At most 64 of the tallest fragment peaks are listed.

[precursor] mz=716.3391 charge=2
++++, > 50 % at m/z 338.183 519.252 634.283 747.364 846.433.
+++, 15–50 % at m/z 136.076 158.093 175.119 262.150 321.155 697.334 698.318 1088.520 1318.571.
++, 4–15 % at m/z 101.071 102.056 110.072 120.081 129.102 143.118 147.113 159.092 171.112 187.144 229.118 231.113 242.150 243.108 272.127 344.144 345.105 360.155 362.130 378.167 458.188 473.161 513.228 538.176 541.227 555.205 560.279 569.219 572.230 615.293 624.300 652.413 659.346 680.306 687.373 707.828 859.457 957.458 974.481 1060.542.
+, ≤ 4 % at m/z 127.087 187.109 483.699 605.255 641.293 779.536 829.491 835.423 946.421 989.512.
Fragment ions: 101.071 = immonium Q; 102.056 = immonium E; 158.093 = y1-17; 175.119 = y1; 229.118 = b2; 243.108 = NQ internal; 262.150 = y2; 344.144 = b3; 345.105 = N(deam)DN internal; 458.188 = b4; 473.161 = N(deam)DNQ internal; 519.252 = y5; 569.219 = b5-17; 634.283 = y6; 707.828 = precursor-17^2; 747.364 = y7; 846.433 = y8; 957.458 = y9-17; 974.481 = y9; 1088.520 = y10; 1318.571 = y12
What it could be: {"IN(deam)DNQVIDGAESR": "99%"}
Formula: C57H94N18O25 | Monoisotopic mass: 1430.6638 Da | Precursor mass error: -0.1 ppm | Share of listed intensity explained: 54% | Protein match: 2,3,4,5-tetrahydropyridine-2,6-dicarboxylate N-succinyltransferase (dapD, A0ABD0BWF1) | Residues whose order the peaks leave open: G9-E11

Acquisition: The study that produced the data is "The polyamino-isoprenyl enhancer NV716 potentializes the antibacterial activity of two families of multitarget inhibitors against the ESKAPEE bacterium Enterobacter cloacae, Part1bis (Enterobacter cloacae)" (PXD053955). The analysed material came from Enterobacter cloacae. Conditions of this sample: strain: ATCC 23355; material: cell lysate; extract: streptavidin enrichment of click-labelled proteins. The peptides result from digestion with trypsin. Analysis was carried out on Q Exactive Plus. Processing: isotope clusters collapsed and converted to charge 1; other peaks left as measured.